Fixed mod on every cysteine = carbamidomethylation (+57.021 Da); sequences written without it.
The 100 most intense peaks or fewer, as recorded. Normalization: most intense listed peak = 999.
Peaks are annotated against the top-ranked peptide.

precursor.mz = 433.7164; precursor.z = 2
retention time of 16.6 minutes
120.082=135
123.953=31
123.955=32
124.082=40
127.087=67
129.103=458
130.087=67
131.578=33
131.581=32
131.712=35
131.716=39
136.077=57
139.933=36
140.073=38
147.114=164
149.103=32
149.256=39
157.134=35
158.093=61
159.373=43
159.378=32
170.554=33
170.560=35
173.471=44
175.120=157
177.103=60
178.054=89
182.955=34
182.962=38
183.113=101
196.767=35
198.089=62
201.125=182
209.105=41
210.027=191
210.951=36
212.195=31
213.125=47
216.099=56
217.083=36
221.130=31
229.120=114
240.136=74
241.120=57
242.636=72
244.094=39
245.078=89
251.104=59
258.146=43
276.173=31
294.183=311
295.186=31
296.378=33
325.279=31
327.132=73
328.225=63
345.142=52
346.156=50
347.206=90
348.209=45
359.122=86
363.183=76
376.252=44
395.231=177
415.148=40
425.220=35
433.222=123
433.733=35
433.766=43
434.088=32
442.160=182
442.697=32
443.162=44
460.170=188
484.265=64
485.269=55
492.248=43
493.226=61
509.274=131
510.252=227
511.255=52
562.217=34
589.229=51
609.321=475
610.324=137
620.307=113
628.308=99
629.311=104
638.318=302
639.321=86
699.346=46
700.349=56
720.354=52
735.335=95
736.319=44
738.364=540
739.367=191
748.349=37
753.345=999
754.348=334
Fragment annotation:
147.114: y1 +K
294.183: y2 +F
395.231: y3 +T
509.274: y4 +N
638.318: y5 +E
753.345: y6 +D
229.120: b2 +ID
129.103: y1-H2O
130.087: y1-NH3
276.173: y2-H2O
492.248: y4-NH3
620.307: y5-H2O
735.335: y6-H2O
736.319: y6-NH3
201.125: a2
327.132: internal ENT-H2O
345.142: internal ENT
359.122: internal DEN
460.170: internal DENT
120.082: immonium F
295.186: y2 isotope
639.321: y5 isotope
754.348: y6 isotope
Interpretation: IDENTFK, 99%
Elemental formula: C38H59N9O14
Monoisotopic mass: 865.4181 Da
Error: +0.1 ppm
Matched intensity: 43%
Bond coverage: 6 of 6
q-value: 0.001
Measured neutral mass: 865.418 Da

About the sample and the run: The sample is from Candidatus Kuenenia stuttgartensis. Experimental condition: run type: fraction series; strain: CSTR1; material: cell extract; extract: size exclusion fraction F17 (0.5 mL); fraction: F17. enzyme=trypsin. Fragmentation by HCD; spectra measured on Orbitrap Fusion.